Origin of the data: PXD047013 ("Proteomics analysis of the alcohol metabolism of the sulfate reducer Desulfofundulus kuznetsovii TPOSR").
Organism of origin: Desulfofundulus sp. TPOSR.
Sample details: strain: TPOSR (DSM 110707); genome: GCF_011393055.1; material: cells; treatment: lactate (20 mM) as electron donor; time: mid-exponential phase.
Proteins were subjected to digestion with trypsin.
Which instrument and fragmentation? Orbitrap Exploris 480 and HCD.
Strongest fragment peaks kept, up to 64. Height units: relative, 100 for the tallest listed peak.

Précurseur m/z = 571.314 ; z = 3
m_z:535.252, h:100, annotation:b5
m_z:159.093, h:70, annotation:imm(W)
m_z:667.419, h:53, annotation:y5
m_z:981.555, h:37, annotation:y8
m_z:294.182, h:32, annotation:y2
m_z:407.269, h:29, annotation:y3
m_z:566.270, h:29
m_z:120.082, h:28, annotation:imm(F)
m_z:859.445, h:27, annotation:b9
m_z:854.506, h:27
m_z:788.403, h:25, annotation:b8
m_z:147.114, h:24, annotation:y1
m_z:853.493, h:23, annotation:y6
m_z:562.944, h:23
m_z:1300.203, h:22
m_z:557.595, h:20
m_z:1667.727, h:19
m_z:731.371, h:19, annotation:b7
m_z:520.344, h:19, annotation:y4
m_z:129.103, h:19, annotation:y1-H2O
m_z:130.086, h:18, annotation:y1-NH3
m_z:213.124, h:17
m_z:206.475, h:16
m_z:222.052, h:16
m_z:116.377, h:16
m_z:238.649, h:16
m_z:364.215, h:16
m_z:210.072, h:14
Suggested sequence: KDAYGPVGAWFLLFK
How sure: 0.99
Other contenders: -
Chemical formula: C86H122N18O19 | Calculated mass: 1710.9134 Da | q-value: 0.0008 | Measured neutral mass: 1710.920 Da | Stretches of unproven order: K1-G5, P6-V7